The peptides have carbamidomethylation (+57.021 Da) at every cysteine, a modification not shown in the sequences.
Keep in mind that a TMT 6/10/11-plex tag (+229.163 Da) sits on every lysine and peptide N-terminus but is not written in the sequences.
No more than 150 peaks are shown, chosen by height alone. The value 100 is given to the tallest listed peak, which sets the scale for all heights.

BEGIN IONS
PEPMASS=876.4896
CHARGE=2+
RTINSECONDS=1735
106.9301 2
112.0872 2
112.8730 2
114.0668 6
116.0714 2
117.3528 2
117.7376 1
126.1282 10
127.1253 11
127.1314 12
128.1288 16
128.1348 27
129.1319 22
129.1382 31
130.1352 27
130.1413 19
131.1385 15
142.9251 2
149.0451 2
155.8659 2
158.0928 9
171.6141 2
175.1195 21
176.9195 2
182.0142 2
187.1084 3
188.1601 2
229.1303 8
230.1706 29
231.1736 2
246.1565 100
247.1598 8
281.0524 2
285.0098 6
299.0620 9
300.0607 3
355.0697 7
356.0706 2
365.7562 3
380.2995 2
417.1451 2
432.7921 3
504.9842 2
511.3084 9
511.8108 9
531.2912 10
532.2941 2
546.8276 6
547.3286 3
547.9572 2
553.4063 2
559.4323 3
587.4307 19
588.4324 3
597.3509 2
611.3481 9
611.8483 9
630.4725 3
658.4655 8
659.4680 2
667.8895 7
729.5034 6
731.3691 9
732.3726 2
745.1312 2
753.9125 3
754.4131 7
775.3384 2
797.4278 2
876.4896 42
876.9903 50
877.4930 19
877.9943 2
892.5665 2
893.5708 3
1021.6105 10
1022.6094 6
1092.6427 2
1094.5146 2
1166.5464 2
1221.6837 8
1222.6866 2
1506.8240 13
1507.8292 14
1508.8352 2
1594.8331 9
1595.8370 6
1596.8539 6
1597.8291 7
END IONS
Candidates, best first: {"KAAYEAELGDAR": 0.99}
Formula: C71[13C]8H128N18[15N]2O24
Error: +1.5 ppm
Explained intensity: 83%
Backbone bonds with an ion: 10 of 11
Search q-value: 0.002
Taxon: Mus musculus
Neutral mass: 1750.965 Da
Residues the ladder does not order: G9-D10
Fragment ions: 112.0872: immonium R-NH3 | 126.1282: tag reporter | 127.1253: tag reporter | 127.1314: tag reporter | 128.1288: tag reporter | 128.1348: tag reporter | 129.1319: tag reporter | 129.1382: tag reporter | 130.1352: tag reporter | 130.1413: tag reporter | 131.1385: tag reporter | 158.0928: y1-NH3 | 175.1195: y1 | 229.1303: y2-NH3 | 230.1706: whole tag | 231.1736: whole tag isotope | 246.1565: y2 | 247.1598: y2 isotope | 531.2912: y5 | 532.2941: y5 isotope | 546.8276: b6^2+ | 547.3286: b6^2+ isotope | 559.4323: a1 | 587.4307: b1 | 588.4324: b1 isotope | 611.3481: b7^2+ | 611.8483: b7^2+ isotope | 630.4725: a2 | 658.4655: b2 | 659.4680: b2 isotope | 667.8895: b8^2+ | 729.5034: b3 | 731.3691: y7 | 732.3726: y7 isotope | 753.9125: b10^2+ | 876.4896: precursor^2+ | 876.9903: precursor^2+ isotope | 877.4930: precursor^2+ 2nd isotope | 877.9943: precursor^2+ 3rd isotope | 892.5665: b4 | 893.5708: b4 isotope | 1021.6105: b5 | 1022.6094: b5 isotope | 1092.6427: b6 | 1094.5146: y10 | 1221.6837: b7 | 1222.6866: b7 isotope | 1506.8240: b10 | 1507.8292: b10 isotope | 1508.8352: b10 2nd isotope

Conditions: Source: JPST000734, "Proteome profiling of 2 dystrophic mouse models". Species sampled: Mus musculus. Experimental condition: strain: C57BL/6 background; material: tibialis anterior muscle; health: mixed: healthy and Duchenne muscular dystrophy models; time: 80 weeks of age; multiplexed genotypes: wild type, mdx, mdx52 (3 mice each); fraction: IEF fraction 66. Proteins were proteolysed with trypsin. MS/MS on Q Exactive, fragmentation by HCD.